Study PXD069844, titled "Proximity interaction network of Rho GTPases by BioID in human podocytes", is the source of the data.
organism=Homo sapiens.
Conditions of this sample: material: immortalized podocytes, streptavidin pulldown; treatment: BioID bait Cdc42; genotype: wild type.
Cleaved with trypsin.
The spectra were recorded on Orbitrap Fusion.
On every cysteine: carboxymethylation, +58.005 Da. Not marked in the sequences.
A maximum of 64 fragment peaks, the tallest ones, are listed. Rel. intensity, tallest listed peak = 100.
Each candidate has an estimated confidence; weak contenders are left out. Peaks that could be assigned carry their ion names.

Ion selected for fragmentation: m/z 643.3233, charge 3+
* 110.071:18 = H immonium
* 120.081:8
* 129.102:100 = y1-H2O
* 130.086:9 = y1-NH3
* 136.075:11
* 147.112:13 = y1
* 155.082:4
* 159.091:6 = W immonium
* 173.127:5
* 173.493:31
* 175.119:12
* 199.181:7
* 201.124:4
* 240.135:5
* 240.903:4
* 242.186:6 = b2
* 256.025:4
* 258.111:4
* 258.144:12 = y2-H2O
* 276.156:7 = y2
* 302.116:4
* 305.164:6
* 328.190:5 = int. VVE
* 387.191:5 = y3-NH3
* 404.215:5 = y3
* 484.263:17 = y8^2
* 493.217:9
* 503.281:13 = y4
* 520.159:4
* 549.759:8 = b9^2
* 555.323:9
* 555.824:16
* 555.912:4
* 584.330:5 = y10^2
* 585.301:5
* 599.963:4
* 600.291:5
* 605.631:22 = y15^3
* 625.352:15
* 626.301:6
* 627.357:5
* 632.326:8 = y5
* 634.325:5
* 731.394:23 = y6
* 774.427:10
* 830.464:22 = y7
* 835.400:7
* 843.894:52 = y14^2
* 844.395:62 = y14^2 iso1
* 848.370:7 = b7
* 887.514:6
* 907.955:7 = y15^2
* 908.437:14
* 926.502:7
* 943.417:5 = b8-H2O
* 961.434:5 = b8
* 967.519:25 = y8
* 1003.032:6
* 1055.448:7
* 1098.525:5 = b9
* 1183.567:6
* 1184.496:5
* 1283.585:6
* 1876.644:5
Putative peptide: IKGCWDSIHVVEVQEK
Probability: 99%
Modifications: only the fixed ones
Molecular formula: C85H134N22O27S
Precursor error: -1.5 ppm
Bond coverage: 12 of 15
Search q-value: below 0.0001
Protein match: F-actin-capping protein subunit beta (CAPZB, P47756)
Order not fixed by the main ion series: G3-D6